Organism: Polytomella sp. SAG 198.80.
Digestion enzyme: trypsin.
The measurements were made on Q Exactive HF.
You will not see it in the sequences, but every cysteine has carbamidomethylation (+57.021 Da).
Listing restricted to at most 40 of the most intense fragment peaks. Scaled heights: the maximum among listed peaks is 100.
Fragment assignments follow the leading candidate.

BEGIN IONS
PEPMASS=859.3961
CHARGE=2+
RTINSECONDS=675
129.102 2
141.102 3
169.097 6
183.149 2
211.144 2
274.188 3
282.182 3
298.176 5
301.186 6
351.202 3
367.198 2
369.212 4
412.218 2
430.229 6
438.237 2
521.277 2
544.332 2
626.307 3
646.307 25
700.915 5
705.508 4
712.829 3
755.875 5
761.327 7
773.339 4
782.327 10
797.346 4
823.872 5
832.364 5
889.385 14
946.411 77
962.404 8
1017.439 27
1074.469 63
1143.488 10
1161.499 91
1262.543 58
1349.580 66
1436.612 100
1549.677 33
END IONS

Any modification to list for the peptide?
Nope.

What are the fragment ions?
301.186 y3 +GPK | 430.229 y4 +E | 646.307 y6 +SE | 761.327 y7 +D | 832.364 y8 +A | 889.385 y9 +G | 946.411 y10 +G | 1017.439 y11 +A | 1074.469 y12 +G | 1161.499 y13 +S | 1262.543 y14 +T | 1349.580 y15 +S | 1436.612 y16 +S | 1549.677 y17 +L | 823.872 y18++ +P | 169.097 b2 +AP | 282.182 b3 +L | 369.212 b4 +S | 129.102 y1-H2O | 412.218 y4-H2O | 1143.488 y13-H2O | 351.202 b4-H2O | 438.237 b5-H2O | 626.307 b7-H2O | 141.102 a2 | 183.149 internal PL-CO | 211.144 internal PL | 298.176 internal PLS

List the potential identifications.
  APLSSTSGAGGADSEEGPK 99%

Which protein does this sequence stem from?
Small ribosomal subunit protein uS10 domain-containing protein (PPAR00522_LOCUS13514, A0A7S0V288, Polytomella parva), residues 410 to 428.

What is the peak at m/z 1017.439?
The peak at m/z 1017.439 is y11: the last 11 residues (AGGADSEEGPK), charge 1+.